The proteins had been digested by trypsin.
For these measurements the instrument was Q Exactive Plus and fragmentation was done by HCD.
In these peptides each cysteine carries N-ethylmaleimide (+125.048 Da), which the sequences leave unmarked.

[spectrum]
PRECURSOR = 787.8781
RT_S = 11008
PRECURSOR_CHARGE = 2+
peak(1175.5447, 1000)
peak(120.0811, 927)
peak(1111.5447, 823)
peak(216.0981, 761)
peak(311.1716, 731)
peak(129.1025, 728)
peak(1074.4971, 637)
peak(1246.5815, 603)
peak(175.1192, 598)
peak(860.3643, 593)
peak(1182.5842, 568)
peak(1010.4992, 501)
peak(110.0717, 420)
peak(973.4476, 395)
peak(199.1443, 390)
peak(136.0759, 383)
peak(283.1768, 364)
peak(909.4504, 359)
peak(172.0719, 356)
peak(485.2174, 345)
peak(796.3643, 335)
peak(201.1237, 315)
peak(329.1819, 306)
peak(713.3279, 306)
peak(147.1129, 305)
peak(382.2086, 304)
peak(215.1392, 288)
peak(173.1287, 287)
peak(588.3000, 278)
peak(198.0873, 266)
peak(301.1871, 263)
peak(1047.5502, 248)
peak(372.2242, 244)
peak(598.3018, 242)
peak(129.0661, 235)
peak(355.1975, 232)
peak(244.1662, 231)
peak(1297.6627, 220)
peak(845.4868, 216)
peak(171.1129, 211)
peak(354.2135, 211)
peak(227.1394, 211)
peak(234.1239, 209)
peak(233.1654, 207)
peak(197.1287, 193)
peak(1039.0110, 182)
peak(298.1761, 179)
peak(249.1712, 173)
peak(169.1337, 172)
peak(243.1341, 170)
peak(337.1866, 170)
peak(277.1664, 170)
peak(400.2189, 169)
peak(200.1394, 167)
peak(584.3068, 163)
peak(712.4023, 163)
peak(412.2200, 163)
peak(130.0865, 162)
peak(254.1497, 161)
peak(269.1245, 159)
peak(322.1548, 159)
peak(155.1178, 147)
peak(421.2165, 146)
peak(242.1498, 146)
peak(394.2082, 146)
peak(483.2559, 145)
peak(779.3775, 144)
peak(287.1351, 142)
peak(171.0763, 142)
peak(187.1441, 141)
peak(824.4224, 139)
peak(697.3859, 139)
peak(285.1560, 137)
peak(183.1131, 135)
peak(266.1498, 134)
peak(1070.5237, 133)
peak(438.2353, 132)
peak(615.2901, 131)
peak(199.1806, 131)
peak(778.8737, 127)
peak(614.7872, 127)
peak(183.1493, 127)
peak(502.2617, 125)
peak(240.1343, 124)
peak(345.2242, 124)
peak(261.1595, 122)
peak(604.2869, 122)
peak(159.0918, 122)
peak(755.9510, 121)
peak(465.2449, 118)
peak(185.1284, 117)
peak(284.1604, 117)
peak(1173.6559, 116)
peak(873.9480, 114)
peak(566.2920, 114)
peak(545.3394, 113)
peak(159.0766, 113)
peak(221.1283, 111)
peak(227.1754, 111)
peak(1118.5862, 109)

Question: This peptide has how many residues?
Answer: The peptide is 14 residues long.

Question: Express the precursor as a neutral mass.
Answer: Subtract 1.00728 from the m/z and multiply the result by 2: 1573.742 Da.

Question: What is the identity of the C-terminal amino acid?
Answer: It is arginine (R).

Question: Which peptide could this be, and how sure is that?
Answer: GASLATTLM[+15.9949]DLYM[+15.9949]R
Est. probability: 0.99
Alternative assignments: none found

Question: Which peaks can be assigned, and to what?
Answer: 129.0661 b2 | 136.0759 immonium Y | 175.1192 y1 | 198.0873 b3-18 | 216.0981 b3 | 301.1871 a4 | 311.1716 b4-18 | 322.1548 y2 | 329.1819 b4 | 372.2242 a5 | 382.2086 b5-18 | 400.2189 b5 | 421.2165 y3-64 | 483.2559 b6-18 | 485.2174 y3 | 584.3068 b7-18 | 598.3018 y4 | 614.7872 y10-18^2 | 615.2901 y10-18^2 13C | 697.3859 b8-18 | 713.3279 y5 | 778.8737 precursor-18^2 | 779.3775 precursor-18^2 13C | 796.3643 y6-64 | 860.3643 y6 | 909.4504 y7-64 | 973.4476 y7 | 1010.4992 y8-64 | 1074.4971 y8 | 1111.5447 y9-64 | 1175.5447 y9 | 1182.5842 y10-64 | 1246.5815 y10

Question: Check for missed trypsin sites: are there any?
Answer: Zero.

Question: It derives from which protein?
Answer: GH13542p (vap, Q8IR23), residues 696 to 709.

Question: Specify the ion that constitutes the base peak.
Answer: mz=1175.5447; ion=y9; description=the last 9 residues (TTLMDLYMR), charge 1+